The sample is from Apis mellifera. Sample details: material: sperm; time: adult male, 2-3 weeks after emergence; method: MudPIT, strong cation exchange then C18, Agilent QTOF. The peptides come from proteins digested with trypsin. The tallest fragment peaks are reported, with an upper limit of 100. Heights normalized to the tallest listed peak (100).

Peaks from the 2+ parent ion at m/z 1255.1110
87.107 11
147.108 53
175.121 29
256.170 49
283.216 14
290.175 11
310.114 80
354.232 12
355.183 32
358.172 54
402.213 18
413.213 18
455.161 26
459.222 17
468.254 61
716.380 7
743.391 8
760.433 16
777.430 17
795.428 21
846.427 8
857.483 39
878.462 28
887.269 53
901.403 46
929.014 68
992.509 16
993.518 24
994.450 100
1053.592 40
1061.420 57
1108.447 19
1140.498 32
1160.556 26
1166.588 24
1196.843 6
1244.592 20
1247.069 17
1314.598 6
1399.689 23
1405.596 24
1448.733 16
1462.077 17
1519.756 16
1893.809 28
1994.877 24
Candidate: SELEDKPFDVEDLNTFDILNR, 90%
Modifications: none; Elemental formula: C110H169N27O40; Precursor error: +2.2 ppm; Bonds covered: 8 of 20; Organism: Apis mellifera; Order not fixed by the main ion series: S1-E4, D5-D9, E11-L13, F16-D17, I18-N20
Interpreted peaks:
y1	175.121
y7	878.462
b10	1160.556
b17	1994.877
b4	459.222
y6	777.430
y8	992.509
y12	1448.733
y12-NH3++	716.380